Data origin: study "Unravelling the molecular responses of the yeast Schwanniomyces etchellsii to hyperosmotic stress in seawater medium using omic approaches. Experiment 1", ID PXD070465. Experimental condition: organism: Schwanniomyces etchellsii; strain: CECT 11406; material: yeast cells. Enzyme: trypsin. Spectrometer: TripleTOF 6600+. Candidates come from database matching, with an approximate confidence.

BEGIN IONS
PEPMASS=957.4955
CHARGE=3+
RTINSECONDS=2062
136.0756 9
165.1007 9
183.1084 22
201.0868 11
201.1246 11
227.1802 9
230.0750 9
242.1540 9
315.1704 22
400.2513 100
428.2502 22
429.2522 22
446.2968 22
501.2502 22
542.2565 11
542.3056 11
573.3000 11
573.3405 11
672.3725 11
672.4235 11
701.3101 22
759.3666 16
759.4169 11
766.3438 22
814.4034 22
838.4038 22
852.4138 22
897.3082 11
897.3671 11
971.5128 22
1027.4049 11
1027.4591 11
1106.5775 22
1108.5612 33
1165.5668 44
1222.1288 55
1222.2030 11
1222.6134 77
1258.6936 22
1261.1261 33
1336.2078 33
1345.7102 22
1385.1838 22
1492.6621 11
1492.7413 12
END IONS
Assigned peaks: 446.2968 is y4, 1258.6936 is y12, 1345.7102 is y13, 1492.7413 is y14, 971.5128 is y18++, 1165.5668 is y21++, 1222.1288 is y22++, 201.1246 is b2, 315.1704 is b3, 428.2502 is b4, 1261.1261 is b23-NH3++
Candidates: {"ISNILDC(cam)LQAIHFSSSGQQVPELVSK": "90%"}
Formula: C125H204N34O41S; Calculated mass: 2869.4644 Da; Precursor error: +0.1 ppm; Share of listed intensity explained: 30%; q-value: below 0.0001